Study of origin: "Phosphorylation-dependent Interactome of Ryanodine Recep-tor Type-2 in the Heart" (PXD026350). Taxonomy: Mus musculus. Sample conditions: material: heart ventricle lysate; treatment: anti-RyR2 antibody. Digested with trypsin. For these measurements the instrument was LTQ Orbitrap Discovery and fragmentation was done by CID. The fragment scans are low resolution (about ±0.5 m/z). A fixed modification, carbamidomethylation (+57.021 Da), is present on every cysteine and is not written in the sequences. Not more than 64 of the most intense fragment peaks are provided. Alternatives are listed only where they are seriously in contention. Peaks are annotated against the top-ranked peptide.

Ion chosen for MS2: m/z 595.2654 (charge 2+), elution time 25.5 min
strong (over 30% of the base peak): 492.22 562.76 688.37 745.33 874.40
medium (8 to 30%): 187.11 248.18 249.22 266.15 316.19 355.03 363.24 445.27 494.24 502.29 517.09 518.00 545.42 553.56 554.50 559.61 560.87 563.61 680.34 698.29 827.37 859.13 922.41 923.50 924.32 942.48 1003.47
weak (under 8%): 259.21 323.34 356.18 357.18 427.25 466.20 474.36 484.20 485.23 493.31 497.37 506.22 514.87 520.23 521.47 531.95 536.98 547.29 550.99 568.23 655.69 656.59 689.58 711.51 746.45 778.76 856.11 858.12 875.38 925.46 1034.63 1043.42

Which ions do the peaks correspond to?
248.18,y2
363.24,y3
492.22,y4
688.37,y6
745.33,y7
874.40,y8
1003.47,y9
187.11,b2
316.19,b3
445.27,b4
698.29,b7
827.37,b8
942.48,b9
1043.42,b10
427.25,b4-H2O
484.20,b5-H2O
680.34,b7-H2O
502.29,b5 or y9++
493.31,y4 M+1
746.45,y7 M+1
875.38,y8 M+1

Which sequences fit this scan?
{"DAEEGPVEDTK": "99%"}

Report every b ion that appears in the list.
b2, b3, b4, b7, b8, b9 and b10.